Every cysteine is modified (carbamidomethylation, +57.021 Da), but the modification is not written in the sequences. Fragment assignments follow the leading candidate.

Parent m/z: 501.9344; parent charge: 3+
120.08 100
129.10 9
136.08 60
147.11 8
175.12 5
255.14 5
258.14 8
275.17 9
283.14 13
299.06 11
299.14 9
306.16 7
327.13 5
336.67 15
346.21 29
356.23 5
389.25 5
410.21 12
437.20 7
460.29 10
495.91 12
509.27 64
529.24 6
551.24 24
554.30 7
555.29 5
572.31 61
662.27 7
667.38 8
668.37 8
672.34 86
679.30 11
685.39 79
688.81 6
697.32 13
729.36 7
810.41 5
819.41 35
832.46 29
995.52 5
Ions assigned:
120.08 → imm. F
129.10 → y1-H2O
136.08 → imm. Y
147.11 → y1
255.14 → y4++
258.14 → y2-NH3
275.17 → y2
299.14 → int. YY-CO
327.13 → int. YY
336.67 → y5++
346.21 → y3
356.23 → b3
410.21 → y6++
509.27 → y4
554.30 → b5-H2O
572.31 → b5
667.38 → b6-H2O
668.37 → b6-NH3
672.34 → y5
685.39 → b6
819.41 → y6
832.46 → b7
995.52 → b8
Interpretation: KNISELFYYAQK
Confidence in the match: very strong
PTMs: none
Molecular formula: C71H106N16O20
Residues the ladder does not order: K1-I3, S4-E5

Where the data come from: Origin (species): Homo sapiens. Fragmentation method: HCD.